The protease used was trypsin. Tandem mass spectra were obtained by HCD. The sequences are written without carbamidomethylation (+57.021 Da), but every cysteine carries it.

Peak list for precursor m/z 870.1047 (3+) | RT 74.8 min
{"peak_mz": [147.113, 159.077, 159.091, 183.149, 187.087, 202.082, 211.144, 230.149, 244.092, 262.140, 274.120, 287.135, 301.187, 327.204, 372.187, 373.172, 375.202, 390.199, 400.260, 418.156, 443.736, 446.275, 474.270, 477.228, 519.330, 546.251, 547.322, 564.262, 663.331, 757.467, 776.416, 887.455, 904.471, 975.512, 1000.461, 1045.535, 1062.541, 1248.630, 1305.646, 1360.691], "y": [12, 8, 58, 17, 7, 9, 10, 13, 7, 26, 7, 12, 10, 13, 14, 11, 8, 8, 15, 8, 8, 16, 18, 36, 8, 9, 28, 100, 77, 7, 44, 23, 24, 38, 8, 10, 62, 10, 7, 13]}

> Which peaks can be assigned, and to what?
147.113 y1 +K, 262.140 y2 +D, 390.199 y3 +Q, 477.228 y4 +S, 564.262 y5 +S, 663.331 y6 +V, 776.416 y7 +L, 904.471 y8 +Q, 975.512 y9 +A, 1062.541 y10 +S, 1248.630 y11 +W, 1305.646 y12 +G, 230.149 b2 +TK, 301.187 b3 +A, 400.260 b4 +V, 547.322 b5 +F, 757.467 b7 +PL, 1360.691 b15, 372.187 y3-H2O, 373.172 y3-NH3, 187.087 y3-NH3++, 546.251 y5-H2O, 274.120 y5-NH3++, 887.455 y8-NH3, 443.736 y8-H2O++, 519.330 a5, 159.077 internal SA, 183.149 internal PL-CO, 202.082 internal SN, 211.144 internal PL, 244.092 internal QD, 287.135 internal SAQ, 418.156 internal SSQD, 446.275 internal KAVF, 159.091 imm(W)

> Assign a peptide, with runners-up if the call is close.
TKAVFPLSNSGSGGGWSAQLVSSQDK, probability 99%

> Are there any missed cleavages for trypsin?
After K2; 1 in total.

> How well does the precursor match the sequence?
The deviation from the calculated m/z of 870.1049 is -0.2 ppm.